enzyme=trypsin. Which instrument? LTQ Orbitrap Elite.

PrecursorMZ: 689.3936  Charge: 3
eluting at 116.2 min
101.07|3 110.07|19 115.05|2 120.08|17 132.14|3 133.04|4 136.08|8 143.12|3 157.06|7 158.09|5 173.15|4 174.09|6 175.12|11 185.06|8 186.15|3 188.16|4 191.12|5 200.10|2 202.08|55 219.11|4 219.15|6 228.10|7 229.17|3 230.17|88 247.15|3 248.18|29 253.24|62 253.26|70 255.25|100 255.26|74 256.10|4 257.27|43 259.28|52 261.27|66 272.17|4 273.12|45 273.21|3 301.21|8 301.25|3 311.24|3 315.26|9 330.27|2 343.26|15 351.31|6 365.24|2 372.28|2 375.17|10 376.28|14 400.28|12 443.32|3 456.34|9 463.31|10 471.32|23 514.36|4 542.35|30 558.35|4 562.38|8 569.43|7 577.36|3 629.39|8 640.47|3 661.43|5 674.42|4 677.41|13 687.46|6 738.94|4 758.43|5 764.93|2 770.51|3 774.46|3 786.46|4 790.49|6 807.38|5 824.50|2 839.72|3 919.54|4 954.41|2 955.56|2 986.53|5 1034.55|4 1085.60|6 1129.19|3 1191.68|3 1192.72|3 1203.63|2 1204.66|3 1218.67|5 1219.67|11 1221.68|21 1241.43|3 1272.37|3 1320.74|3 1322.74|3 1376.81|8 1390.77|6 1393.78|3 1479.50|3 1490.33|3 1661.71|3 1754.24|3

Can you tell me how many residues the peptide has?
A total of 15 residues.

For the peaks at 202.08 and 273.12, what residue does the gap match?
The step is 71.04; alanine (A) has residue mass 71.04 and matches it.

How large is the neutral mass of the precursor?
Mass (neutral) 2065.159 Da, computed as (m/z − 1.00728) × 3.

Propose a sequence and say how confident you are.
* SNAFVAEAK[TMT6plex]ELDVSK[TMT6plex] (prob. 99%)

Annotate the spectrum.
120.08 [immonium F], 174.09 [a2], 185.06 [b2-17], 202.08 [b2], 230.17 [tag ion], 256.10 [b3-17], 273.12 [b3], 376.28 [y1], 463.31 [y2], 562.38 [y3], 674.42 [y8^2+], 677.41 [y4], 738.94 [y9^2+], 774.46 [y10^2+], 790.49 [y5], 919.54 [y6]

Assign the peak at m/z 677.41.
The signal at m/z 677.41 corresponds to y4, namely the last 4 residues (DVSK), charge 1+.

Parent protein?
Malate dehydrogenase (MGAL_10B042068, A0A8B6C2Y2), residues 181 to 195.